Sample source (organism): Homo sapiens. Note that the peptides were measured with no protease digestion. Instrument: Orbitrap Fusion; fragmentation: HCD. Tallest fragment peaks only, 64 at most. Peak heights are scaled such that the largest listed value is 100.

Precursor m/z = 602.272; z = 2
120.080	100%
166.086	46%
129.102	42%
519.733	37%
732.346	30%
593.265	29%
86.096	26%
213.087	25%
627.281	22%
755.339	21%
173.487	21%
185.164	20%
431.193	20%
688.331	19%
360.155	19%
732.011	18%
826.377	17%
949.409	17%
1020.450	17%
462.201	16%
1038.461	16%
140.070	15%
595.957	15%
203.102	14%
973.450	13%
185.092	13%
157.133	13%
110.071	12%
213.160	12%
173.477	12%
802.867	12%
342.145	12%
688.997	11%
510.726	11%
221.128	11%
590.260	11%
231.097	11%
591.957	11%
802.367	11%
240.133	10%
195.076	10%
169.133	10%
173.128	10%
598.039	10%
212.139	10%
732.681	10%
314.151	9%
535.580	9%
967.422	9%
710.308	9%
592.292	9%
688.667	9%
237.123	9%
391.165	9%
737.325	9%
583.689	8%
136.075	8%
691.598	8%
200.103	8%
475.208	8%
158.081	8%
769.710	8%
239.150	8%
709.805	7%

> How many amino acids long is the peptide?
10 residues long.

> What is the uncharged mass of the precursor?
Evaluating 2 × (m/z − 1.00728) gives 1202.529 Da.

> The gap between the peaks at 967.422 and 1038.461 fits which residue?
The two peaks differ by 71.039; this matches alanine (A), residue mass 71.037.

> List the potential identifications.
ETFAQKM(+15.99)DAF 0.99

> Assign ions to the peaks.
- imm F, 120.080
- y1, 166.086
- internal AQ, 200.103
- a2, 203.102
- b2-18, 213.087
- b2, 231.097
- y2, 237.123
- b3-18, 360.155
- internal KM(+15.99)D, 391.165
- b4-18, 431.193
- internal KM(+15.99)DA, 462.201
- b8-18^2, 475.208
- b9-18^2, 510.726
- b9^2, 519.733
- p-18^2, 593.265
- y5, 627.281
- b6-17, 688.331
- y6-18, 737.325
- y6, 755.339
- y7, 826.377
- b8-18, 949.409
- b8, 967.422
- y8, 973.450
- b9-18, 1020.450
- b9, 1038.461

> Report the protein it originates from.
Deoxyhypusine synthase (DHPS, P49366), residues 353 to 362.

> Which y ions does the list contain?
y1, y2, y5, y6, y7 and y8.

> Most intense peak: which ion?
m/z 120.080, ion imm F, the immonium ion of phenylalanine.

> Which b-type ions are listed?
b2, b8 and b9.